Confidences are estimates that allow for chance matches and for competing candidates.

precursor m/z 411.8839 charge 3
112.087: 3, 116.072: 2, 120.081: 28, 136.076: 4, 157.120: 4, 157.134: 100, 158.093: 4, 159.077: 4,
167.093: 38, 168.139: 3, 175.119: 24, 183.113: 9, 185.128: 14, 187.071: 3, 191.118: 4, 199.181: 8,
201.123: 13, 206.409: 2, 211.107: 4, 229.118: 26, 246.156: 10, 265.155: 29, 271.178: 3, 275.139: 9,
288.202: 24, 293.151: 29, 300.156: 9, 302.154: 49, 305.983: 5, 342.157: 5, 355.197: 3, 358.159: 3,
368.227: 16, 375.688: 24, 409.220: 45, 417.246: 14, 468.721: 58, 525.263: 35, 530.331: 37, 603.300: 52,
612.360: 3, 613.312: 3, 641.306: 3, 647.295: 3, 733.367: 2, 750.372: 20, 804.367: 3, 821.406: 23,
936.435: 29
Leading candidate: ALLDAFH(+57.02)YAR
Est. probability: 90%
Modifications: carbamidomethylation on H7; Molecular formula: C57H84N16O15; Calculated mass: 1232.6302 Da; Error: -0.3 ppm; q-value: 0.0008; Protein's organism: Clostridioides difficile; Measured neutral mass: 1232.630 Da; Order taken from the database: A1-L2
Ions assigned: 112.087 immonium R-NH3 | 120.081 immonium F | 136.076 immonium Y | 157.134 a2 | 158.093 y1-NH3 | 159.077 internal-DA-CO | 175.119 y1 | 185.128 b2 | 187.071 internal-DA | 201.123 internal-LD-CO | 229.118 internal-LD | 246.156 y2 | 300.156 internal-LDA | 302.154 y4^2 | 342.157 internal-FH(+57.02) | 375.688 y5^2 | 409.220 y3 | 468.721 y7^2 | 525.263 y8^2 | 603.300 y4 | 750.372 y5 | 821.406 y6 | 936.435 y7

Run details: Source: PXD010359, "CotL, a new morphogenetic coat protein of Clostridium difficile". The sample was obtained from Clostridioides difficile 630. Experimental condition: strain: 630; material: spores; extract: total spore proteins, urea 8 M. Enzymatic digestion was performed using trypsin. Tandem mass spectra were obtained on Q Exactive HF by means of HCD fragmentation.